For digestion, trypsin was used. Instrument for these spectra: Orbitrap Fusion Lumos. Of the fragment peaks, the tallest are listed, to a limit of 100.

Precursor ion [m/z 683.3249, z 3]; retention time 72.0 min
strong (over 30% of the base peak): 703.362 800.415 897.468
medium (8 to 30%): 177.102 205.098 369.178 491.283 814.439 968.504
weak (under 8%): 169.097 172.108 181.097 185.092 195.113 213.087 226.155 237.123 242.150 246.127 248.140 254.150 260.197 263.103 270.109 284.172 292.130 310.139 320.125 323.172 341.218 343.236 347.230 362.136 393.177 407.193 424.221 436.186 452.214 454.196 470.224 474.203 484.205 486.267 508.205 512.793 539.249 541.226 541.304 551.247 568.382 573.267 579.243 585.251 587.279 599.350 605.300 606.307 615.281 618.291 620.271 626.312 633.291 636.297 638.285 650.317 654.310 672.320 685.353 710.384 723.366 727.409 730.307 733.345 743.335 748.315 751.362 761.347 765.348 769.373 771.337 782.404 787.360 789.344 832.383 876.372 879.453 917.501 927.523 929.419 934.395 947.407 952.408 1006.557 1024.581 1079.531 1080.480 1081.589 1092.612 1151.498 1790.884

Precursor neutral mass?
A neutral mass of 2046.953 Da follows from (m/z − 1.00728) × 3.

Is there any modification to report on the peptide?
No, none to report.

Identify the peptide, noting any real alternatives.
GFDPGVDTYQAPPPDGSSLK (high)

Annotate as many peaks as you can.
169.097  internal AP
177.102  a2
185.092  internal DP-CO
195.113  internal PP
205.098  b2
213.087  internal DP
254.150  internal PGV
260.197  y2
263.103  internal FD
270.109  internal DPG
292.130  a3
310.139  internal PPD
320.125  b3
347.230  y3
369.178  internal DPGV
393.177  internal TYQ
407.193  internal PPPD
454.196  internal PPDGS
470.224  internal PGVDT
474.203  b5
491.283  y5
508.205  internal DTYQ
541.226  internal PPDGSS
551.247  internal PPPDGS
573.267  b6
606.307  y6
633.291  internal PGVDTY
685.353  y7-H2O
703.362  y7
761.347  a8
771.337  b8-H2O
782.404  y8-H2O
789.344  b8
800.415  y8
879.453  y9-H2O
897.468  y9
934.395  b9-H2O
952.408  b9
968.504  y10
1079.531  y11-NH3
1151.498  b11

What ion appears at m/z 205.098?
The peak at m/z 205.098 is the ion b2, which here means the first 2 residues (GF), charge 1+.

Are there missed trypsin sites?
Zero.

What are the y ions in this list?
y2, y3, y5, y6, y7, y8, y9 and y10.